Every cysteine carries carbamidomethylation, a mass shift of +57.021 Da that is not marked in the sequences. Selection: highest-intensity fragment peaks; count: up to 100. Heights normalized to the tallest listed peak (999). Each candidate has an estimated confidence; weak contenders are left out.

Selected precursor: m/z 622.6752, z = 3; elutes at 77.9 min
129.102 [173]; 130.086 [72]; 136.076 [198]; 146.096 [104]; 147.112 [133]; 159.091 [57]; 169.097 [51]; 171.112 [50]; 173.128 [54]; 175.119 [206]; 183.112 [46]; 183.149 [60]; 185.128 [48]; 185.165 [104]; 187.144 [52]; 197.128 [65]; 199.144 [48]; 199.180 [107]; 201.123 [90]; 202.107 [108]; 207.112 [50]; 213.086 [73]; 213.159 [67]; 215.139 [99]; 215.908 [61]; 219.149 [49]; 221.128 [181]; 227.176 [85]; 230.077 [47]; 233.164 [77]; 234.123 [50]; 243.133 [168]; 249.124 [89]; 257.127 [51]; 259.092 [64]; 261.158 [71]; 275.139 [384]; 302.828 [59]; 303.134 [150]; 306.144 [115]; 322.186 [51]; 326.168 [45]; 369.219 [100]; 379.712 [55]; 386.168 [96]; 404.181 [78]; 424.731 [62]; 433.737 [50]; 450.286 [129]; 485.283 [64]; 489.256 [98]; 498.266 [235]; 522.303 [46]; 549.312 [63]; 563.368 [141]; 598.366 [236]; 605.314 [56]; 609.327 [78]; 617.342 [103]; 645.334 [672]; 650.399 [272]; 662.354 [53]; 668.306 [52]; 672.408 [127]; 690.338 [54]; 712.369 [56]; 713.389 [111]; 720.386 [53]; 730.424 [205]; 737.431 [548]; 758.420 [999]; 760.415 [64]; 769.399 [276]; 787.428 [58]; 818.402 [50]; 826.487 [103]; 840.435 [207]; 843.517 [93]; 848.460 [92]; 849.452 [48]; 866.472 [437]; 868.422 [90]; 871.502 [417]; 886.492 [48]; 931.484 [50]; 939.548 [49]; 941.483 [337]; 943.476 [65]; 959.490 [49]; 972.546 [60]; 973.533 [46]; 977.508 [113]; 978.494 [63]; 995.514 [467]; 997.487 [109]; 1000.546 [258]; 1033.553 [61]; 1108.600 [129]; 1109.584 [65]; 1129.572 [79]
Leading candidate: [Acetyl]-RGELFLLEESSIFRK (less likely)
Observed mass: 1865.004 Da
Peak assignments: {"y(1)": 147.112, "y(3)": 450.286, "y(4)": 563.368, "y(5)": 650.399, "y(6)": 737.431, "y(6)^2+": 369.219, "y(7)": 866.472, "y(7)^2+": 433.737, "y(8)": 995.514, "y(9)": 1108.600, "b(4)": 498.266, "b(5)": 645.334, "b(6)": 758.420, "b(6)^2+": 379.712, "b(7)": 871.502, "b(8)": 1000.546, "y(1)-H2O": 129.102, "y(1)-NH3": 130.086, "y(7)-H2O": 848.460, "y(7)-NH3": 849.452, "y(7)-H2O^2+": 424.731, "y(8)-H2O": 977.508, "y(8)-NH3": 978.494, "y(8)-H2O^2+": 489.256, "a(5)": 617.342, "a(6)": 730.424, "a(8)": 972.546, "int SI-CO": 173.128, "int SI-H2O": 183.112, "int LL-CO": 199.180, "int SI": 201.123, "int EL-CO": 215.139, "int LL": 227.176, "int LF-CO": 233.164, "int EL": 243.133, "int EE": 259.092, "int LF": 261.158}

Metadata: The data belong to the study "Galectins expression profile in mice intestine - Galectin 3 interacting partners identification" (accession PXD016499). The sample was obtained from Mus musculus. Cleaved with trypsin. The spectra were recorded with HCD fragmentation.